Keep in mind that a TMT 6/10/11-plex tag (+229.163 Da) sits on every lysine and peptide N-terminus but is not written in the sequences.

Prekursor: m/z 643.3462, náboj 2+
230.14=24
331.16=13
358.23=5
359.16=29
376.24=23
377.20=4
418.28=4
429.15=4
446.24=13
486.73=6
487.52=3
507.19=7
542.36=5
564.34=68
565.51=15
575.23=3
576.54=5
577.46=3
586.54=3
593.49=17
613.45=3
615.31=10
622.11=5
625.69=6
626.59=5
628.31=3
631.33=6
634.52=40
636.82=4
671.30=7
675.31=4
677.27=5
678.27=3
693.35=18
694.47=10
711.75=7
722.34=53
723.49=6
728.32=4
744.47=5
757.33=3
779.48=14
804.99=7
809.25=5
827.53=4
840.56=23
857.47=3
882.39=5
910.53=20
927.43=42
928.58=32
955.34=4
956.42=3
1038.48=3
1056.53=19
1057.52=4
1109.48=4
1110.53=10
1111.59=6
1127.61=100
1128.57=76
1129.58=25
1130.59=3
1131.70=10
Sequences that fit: {"ESFEGMK": "99%"}
Calculated monoisotopic mass: 1284.6790 Da | Backbone bonds with an ion: 6 of 6 | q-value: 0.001 | Source protein: Transmembrane protein 87A (TMEM87A, Q8NBN3) | Protein positions: 490-496 | Taxon: Homo sapiens
Identified fragments:
ion	m/z
a1	331.16
y1-H2O	358.23
b1	359.16
y1	376.24
y1 isotope	377.20
a2	418.28
b2	446.24
y2	507.19
y3	564.34
y3 isotope	565.51
b3-H2O	575.23
b3	593.49
p-H2O^2+	634.52
y4-H2O	675.31
y4	693.35
y4 isotope	694.47
b4	722.34
b4 isotope	723.49
b5	779.48
y5	840.56
a6	882.39
b6 or y6-NH3	910.53
y6	927.43

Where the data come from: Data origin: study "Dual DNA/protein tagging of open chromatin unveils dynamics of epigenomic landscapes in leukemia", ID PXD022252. Organism: Homo sapiens. Experimental condition: material: nuclear lysate; extract: streptavidin enrichment of biotin-tagged chromatin proteins. Digestion protease: trypsin. Measured on LTQ Orbitrap (CID). Low-resolution MS/MS; allow 0.5 m/z on fragment masses.